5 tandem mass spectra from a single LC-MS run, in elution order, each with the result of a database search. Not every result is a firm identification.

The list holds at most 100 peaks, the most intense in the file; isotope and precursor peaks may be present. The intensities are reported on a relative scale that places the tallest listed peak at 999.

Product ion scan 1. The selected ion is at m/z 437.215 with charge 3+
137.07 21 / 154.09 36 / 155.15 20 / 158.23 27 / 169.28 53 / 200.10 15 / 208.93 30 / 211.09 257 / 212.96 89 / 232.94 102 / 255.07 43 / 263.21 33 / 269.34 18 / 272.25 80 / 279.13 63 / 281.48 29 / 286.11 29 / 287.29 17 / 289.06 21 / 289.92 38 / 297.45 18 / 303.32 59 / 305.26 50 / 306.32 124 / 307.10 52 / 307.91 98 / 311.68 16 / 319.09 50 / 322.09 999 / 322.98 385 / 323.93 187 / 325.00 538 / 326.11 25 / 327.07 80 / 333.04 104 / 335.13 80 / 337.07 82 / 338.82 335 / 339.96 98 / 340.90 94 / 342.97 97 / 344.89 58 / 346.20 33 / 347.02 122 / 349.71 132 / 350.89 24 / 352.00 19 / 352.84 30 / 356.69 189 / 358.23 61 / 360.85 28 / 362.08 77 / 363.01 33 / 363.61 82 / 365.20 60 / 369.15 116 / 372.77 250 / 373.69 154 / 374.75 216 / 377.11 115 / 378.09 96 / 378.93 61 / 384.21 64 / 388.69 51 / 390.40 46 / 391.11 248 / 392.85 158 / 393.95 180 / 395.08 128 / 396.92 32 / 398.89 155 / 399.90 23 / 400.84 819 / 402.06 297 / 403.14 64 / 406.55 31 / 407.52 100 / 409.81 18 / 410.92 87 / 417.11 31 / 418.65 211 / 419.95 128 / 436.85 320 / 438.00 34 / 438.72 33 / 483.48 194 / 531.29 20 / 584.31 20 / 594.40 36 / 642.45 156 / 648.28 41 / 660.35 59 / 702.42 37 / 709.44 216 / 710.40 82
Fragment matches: none made
Rank 1: no confident match

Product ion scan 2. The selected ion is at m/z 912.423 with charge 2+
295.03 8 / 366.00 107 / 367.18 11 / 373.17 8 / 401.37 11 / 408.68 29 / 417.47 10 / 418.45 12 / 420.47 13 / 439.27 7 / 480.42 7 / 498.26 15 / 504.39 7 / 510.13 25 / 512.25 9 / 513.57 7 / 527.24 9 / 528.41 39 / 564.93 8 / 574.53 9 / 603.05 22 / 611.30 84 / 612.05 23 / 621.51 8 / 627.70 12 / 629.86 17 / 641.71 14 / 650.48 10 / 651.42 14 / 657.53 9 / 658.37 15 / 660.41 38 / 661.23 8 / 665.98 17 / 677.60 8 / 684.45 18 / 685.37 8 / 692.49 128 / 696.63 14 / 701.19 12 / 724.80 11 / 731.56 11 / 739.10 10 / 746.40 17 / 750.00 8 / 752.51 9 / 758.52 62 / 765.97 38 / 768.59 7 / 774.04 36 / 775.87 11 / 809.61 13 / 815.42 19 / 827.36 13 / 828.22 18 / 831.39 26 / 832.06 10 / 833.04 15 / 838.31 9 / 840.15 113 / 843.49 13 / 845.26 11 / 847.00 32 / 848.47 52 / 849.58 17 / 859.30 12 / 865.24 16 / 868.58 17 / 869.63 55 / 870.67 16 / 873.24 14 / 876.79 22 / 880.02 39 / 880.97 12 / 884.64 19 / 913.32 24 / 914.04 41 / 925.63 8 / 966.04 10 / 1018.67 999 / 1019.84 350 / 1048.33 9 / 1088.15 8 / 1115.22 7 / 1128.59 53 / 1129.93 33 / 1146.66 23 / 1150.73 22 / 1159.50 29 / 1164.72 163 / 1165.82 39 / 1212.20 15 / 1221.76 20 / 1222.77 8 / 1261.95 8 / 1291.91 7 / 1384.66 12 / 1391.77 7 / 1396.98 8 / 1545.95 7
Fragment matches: none made
Rank 1: no peptide assigned

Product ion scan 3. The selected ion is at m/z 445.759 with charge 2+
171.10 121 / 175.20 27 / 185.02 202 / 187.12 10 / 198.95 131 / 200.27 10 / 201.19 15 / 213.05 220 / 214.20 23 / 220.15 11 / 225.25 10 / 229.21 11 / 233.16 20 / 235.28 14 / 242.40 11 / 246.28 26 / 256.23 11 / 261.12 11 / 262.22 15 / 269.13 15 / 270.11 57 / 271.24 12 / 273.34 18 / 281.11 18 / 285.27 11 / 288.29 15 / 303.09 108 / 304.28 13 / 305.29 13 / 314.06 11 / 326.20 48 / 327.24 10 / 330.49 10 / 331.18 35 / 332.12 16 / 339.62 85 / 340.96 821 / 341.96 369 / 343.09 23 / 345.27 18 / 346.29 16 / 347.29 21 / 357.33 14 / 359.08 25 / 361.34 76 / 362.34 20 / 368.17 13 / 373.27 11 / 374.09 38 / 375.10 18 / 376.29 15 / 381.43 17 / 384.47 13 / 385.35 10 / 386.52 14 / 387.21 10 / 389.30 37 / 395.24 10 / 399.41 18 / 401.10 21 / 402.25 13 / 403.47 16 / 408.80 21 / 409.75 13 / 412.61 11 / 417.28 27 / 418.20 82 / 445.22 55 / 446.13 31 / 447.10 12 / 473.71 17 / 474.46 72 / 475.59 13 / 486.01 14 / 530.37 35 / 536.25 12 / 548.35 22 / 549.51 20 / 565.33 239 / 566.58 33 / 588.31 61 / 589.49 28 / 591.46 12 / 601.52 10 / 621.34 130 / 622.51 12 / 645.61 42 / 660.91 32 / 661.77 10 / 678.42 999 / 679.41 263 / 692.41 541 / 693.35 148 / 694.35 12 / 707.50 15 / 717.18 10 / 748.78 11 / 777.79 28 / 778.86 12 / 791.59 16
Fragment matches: 175.20 is y1, 246.28 is y2, 361.34 is y3, 621.34 is y5, 692.41 is y6, 198.95 is b2, 270.11 is b3, 417.28 is b4, 530.37 is b5, 171.10 is a2, 389.30 is a4, 362.34 is y3 isotope, 622.51 is y5 isotope, 693.35 is y6 isotope
Rank 1: VVAFLDAR
Est. probability: 95%
Alternative assignments: n/a
Molecular formula: C41H67N11O11
Monoisotopic mass: 889.5022 Da
Matched intensity: 22%
Backbone bonds with an ion: 6 of 7

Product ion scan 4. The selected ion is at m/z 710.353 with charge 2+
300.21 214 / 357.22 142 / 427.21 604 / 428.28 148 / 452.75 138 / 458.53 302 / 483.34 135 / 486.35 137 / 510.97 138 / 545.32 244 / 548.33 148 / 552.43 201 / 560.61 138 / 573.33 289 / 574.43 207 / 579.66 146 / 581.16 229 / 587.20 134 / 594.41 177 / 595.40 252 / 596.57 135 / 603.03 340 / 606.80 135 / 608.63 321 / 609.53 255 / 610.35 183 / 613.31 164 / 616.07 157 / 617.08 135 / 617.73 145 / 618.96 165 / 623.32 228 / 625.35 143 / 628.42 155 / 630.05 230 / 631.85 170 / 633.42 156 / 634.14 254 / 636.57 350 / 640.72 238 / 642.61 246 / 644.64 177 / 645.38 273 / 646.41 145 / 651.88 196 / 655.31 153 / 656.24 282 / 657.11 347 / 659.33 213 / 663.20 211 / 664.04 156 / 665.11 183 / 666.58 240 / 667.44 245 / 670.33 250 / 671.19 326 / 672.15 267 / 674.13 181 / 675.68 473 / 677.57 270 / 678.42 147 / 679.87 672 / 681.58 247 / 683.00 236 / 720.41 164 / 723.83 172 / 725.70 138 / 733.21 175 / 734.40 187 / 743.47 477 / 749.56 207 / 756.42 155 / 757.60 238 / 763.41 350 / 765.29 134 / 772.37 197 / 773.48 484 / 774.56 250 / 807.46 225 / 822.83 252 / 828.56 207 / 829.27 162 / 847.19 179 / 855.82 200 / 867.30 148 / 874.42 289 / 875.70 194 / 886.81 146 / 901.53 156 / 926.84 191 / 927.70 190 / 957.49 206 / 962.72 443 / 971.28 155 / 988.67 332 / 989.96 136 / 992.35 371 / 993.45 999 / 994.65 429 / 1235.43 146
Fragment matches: none made
Rank 1: unknown

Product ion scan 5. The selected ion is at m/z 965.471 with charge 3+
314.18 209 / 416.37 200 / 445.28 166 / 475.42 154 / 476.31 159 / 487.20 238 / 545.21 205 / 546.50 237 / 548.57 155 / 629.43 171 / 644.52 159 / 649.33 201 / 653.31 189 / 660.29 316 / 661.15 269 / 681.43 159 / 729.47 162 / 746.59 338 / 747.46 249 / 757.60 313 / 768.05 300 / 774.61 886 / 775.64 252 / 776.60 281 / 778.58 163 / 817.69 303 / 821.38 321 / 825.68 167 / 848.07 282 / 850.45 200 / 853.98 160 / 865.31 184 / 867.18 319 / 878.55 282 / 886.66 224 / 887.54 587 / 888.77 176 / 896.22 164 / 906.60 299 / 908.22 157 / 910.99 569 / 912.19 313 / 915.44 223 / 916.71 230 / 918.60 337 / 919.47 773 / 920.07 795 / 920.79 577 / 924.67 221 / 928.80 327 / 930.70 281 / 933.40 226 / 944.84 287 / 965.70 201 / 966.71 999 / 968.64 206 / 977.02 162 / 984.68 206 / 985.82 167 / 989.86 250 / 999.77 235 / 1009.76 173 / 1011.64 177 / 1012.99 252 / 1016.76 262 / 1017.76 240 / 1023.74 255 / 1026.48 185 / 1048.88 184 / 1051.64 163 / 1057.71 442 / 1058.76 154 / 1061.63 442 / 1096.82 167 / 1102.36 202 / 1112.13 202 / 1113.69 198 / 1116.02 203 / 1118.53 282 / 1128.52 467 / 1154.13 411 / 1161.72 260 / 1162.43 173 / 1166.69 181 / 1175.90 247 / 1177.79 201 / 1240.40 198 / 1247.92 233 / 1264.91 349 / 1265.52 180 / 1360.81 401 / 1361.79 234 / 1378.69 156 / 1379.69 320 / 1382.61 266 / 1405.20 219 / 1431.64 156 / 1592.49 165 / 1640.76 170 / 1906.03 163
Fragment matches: 416.37 is y3, 545.21 is y4, 660.29 is y5, 774.61 is y6, 887.54 is y7, 944.84 is y8, 1057.71 is y9, 1128.52 is y10, 1009.76 is y18 2+, 475.42 is b4, 776.60 is b7, 1265.52 is b12, 1378.69 is b13, 746.59 is b14 2+, 919.47 is b17 2+, 1118.53 is b21 2+, 1175.90 is b22 2+, 1240.40 is b23 2+, 1360.81 is b25 2+, 1166.69 is b22-H2O 2+, 775.64 is y6 isotope, 1058.76 is y9 isotope
Rank 1: VM[Oxidation]DLVSDTGDESLLFQALGLNDELQR
Est. probability: 98%
Alternative assignments: n/a
Molecular formula: C123H200N32O46S
Monoisotopic mass: 2893.4015 Da
Matched intensity: 27%
Backbone bonds with an ion: 15 of 25

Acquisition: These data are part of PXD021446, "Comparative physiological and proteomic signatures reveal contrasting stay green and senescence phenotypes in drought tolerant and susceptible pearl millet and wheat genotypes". The study covers Triticum aestivum and [Pennisetum] glaucum subsp. monodii. SDS/phenol protein extraction, SDS-PAGE pre-fractionation, in-gel trypsin digestion; 1 µg peptides on EASY-Spray C18 50 cm column, 90 min gradient, nESI-MS/MS on LTQ Orbitrap Elite, top-20 CID data-dependent acquisition; NSAF label-free quantification. Sample details: extract: total protein, SDS-PAGE pre-fractionated, in-gel tryptic digest. Digestion of the proteins employed trypsin. MS2 spectra: CID, acquired on LTQ Orbitrap Elite. Low-resolution MS/MS; allow 0.5 m/z on fragment masses.